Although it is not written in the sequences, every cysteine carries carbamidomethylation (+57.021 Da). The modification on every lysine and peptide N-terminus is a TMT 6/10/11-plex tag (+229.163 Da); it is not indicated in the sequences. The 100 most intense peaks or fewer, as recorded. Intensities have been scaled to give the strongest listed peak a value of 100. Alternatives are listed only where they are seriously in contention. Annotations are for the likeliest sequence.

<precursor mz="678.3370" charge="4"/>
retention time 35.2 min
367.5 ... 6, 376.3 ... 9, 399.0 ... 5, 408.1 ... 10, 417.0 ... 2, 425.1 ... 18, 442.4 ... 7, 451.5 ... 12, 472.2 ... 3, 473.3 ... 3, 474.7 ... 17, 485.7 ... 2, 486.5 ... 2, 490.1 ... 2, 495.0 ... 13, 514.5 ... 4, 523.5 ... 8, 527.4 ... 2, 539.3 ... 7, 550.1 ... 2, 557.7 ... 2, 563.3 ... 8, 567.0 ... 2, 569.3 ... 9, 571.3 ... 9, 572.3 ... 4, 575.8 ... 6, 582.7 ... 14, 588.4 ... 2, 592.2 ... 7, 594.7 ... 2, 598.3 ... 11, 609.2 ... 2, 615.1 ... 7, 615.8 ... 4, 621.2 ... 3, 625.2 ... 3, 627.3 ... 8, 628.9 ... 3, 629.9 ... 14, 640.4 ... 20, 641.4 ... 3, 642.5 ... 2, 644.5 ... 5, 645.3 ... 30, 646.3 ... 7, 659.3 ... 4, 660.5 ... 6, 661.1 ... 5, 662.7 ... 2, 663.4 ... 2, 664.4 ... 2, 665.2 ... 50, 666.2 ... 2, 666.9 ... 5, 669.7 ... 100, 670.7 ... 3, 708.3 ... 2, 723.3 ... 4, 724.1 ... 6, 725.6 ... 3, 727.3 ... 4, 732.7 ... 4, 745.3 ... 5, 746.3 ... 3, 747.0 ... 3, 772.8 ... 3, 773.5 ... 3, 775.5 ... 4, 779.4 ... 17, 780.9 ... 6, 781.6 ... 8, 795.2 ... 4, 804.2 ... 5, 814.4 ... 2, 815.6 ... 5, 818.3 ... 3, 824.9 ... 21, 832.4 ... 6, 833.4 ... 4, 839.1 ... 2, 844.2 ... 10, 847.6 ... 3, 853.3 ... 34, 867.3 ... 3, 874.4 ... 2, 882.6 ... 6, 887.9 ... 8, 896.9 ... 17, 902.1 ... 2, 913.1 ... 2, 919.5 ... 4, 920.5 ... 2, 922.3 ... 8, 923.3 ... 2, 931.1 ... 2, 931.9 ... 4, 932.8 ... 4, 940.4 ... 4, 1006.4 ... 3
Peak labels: 376.3 [y1 +K], 425.1 [y3++ +DK], 474.7 [y4++ +V], 582.7 [y6++ +SE], 824.9 [y10++], 853.3 [y11++ +G], 569.3 [y11+++], 896.9 [y12++ +S], 598.3 [y12+++], 627.3 [y13+++ +S], 472.2 [b2 +EL], 571.3 [b3 +V], 832.4 [b6 +SSS], 919.5 [b7 +S], 1006.4 [b8 +S], 523.5 [b9-H2O++], 640.4 [b4-H2O or y7++], 572.3 [b3 M+1], 920.5 [b7 M+1]
First choice: ELVSSSSSGSDS(+79.97)DSEVDKK (confidence 50%); or ELVSSSSSGSDSDS(+79.97)EVDKK (confidence 35%); or ELVSSSSS(+79.97)GSDSDSEVDKK (confidence 5%); or ELVSSSSSGS(+79.97)DSDSEVDKK (confidence 5%)
Protein: Activated RNA polymerase II transcriptional coactivator p15 (SUB1, P53999); Protein positions: 6-24; Taxon: Homo sapiens; Measured neutral mass: 2709.319 Da

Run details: The origin of the sample is Homo sapiens. Sample details: strain: HEK293T; material: cells; extract: phosphopeptide enrichment (Fe-NTA); fraction: 5. Proteolysis: trypsin. Fragmentation was carried out by CID, with Orbitrap Fusion Lumos as the instrument. MS2 resolution: low (0.5 m/z tolerance).